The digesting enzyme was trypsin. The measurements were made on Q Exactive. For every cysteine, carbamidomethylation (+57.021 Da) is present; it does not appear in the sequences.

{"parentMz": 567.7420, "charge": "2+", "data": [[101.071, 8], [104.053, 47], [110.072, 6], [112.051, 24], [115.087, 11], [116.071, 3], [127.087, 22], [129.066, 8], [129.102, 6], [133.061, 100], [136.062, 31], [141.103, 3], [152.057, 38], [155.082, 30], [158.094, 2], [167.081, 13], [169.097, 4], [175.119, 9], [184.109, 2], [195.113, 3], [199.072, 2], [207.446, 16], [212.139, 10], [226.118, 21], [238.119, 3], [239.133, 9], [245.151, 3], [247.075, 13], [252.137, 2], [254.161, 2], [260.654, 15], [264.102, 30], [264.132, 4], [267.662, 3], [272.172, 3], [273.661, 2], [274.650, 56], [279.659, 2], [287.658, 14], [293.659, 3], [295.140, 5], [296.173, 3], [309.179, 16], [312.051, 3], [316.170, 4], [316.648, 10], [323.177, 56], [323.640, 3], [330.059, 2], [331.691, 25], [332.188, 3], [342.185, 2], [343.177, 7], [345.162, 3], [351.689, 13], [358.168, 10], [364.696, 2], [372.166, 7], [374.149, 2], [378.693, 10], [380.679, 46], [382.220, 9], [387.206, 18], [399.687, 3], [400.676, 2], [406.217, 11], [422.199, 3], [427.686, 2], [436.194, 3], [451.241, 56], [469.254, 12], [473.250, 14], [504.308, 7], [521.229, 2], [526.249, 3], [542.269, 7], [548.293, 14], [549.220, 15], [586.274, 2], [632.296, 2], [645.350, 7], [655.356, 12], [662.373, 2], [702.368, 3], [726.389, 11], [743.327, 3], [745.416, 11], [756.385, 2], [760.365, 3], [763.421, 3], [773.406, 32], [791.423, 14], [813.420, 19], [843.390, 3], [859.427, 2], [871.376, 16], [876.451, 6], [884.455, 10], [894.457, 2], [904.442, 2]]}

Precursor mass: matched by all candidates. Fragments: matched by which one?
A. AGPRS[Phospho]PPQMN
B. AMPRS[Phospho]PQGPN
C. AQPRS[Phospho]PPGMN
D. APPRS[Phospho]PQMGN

Answer: A
Matching b and y ions: 11 for A, 1 for B, 4 for C and 2 for D.

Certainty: 99%
Assignments:
ion	m/z
a2	101.071
imm(M)	104.053
GP-CO internal	127.087
b2	129.066
y1	133.061
GP internal	155.082
PP internal	195.113
b3	226.118
y2-NH3	247.075
PR internal	254.161
y2	264.102
b6-H3PO4²⁺	274.650
b7-H3PO4²⁺	323.177
b6²⁺	323.640
b7²⁺	372.166
y3-H2O	374.149
b4	382.220
b8-H3PO4²⁺	387.206
b8-NH3²⁺	427.686
b8²⁺	436.194
b5-H3PO4	451.241
b6-H3PO4	548.293
b5	549.220
b7-H3PO4	645.350
b7	743.327
b8-H3PO4	773.406
a8	843.390
b8	871.376
b9-H3PO4	904.442